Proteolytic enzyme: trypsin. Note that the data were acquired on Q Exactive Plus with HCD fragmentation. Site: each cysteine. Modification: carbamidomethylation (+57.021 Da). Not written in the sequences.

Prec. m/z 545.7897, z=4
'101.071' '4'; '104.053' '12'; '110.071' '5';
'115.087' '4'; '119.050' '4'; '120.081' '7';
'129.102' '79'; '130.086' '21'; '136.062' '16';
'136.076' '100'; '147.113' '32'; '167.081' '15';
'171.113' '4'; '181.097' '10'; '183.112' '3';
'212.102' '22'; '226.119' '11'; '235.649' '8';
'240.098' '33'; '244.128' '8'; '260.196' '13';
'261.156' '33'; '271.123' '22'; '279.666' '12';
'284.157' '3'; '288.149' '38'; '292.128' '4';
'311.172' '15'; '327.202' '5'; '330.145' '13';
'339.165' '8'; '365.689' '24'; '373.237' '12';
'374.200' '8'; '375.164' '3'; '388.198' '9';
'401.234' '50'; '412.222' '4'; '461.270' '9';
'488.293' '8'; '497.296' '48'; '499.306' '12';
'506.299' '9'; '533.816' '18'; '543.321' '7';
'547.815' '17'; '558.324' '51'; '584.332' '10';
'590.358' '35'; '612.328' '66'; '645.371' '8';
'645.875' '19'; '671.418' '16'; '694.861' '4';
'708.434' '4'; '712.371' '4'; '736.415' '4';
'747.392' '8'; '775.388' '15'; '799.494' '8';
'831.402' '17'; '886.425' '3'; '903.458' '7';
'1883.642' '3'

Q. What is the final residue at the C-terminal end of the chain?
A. K, that is, lysine.

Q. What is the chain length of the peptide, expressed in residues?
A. Residue count: 18.

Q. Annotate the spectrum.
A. imm Q at 101.071; imm M at 104.053; y1-H2O at 129.102; y1-NH3 at 130.086; imm Y at 136.076; y1 at 147.113; internal-PN at 212.102; y2-NH3 at 244.128; y2 at 261.156; b2-NH3 at 271.123; y5²⁺ at 279.666; b2 at 288.149; internal-YQ at 292.128; y6-H2O²⁺ at 327.202; a3 at 373.237; internal-PNY at 375.164; b6²⁺ at 388.198; b3 at 401.234; internal-PSIN at 412.222; y4 at 461.270; y9²⁺ at 499.306; y10-H3PO4²⁺ at 533.816; y5 at 558.324; a5 at 584.332; y11-H3PO4²⁺ at 590.358; b5 at 612.328; y12-NH3²⁺ at 694.861; a6 at 747.392; b6 at 775.388; b7-NH3 at 886.425; b7 at 903.458

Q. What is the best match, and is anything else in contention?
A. MRIPNYQLS[+79.9663]PTKLPSINK (firm)

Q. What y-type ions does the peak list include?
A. y1, y2, y4, y5 and y9.

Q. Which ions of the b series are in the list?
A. b2, b3, b5, b6 and b7.

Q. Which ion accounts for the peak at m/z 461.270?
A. The peak at m/z 461.270 belongs to y4, i.e. the last 4 residues (SINK), charge 1+.

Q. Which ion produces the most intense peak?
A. The signal at m/z 136.076 is annotated imm Y: the immonium ion of tyrosine.